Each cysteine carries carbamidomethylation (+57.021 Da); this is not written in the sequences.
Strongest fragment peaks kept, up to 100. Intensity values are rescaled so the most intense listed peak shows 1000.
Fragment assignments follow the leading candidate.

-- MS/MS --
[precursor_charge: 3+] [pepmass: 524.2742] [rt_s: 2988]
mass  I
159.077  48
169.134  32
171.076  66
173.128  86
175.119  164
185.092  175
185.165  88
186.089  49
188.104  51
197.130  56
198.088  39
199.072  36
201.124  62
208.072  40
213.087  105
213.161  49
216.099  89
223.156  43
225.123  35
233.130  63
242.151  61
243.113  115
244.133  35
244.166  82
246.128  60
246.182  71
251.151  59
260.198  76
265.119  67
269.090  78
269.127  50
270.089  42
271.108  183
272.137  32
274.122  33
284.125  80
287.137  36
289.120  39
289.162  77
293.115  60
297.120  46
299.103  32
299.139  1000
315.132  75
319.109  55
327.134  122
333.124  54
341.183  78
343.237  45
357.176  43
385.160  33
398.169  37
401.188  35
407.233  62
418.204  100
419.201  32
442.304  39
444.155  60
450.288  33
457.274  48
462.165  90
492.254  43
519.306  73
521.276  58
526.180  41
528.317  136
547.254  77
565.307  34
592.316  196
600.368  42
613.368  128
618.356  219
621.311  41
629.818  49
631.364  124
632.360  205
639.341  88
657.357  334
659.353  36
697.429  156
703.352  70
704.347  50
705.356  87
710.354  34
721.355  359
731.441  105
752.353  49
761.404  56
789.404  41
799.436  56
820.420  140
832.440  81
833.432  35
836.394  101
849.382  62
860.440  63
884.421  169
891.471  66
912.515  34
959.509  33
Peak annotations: y2 +VK 246.182; y3^2+ +V 173.128; y4 +P 442.304; y6 +GT 600.368; y7 +P 697.429; y10^2+ +PDK 519.306; b2 +DP 213.087; b14-17^2+ 704.347; a2 185.092
Match: DPYGTPDKPGTPVVK
Estimated confidence: probable, 90%
Modified residues: none | Elemental formula: C71H111N17O23 | Error: -2.0 ppm | Matched intensity: 9% | Measured neutral mass: 1569.801 Da | Order taken from the database: D1-P2, Y3-T5, P6-K8, G10-T11, V14-K15
Further peaks fit a co-eluting peptide: YYEANM[Oxidation]IK/2 at m/z 524.24, with y2 260.198; b2 327.134; y3 407.233; y4 521.276; y5 592.316; y6 721.355; y7 884.421

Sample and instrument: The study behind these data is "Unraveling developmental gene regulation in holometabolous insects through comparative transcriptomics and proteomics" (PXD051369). The sample under study is from Bombyx mori. Recorded for this sample: material: whole animal; time: egg, freshly laid (white); stage: egg. Cleaved with trypsin. Spectra were acquired by HCD fragmentation; the instrument was Orbitrap Exploris 480.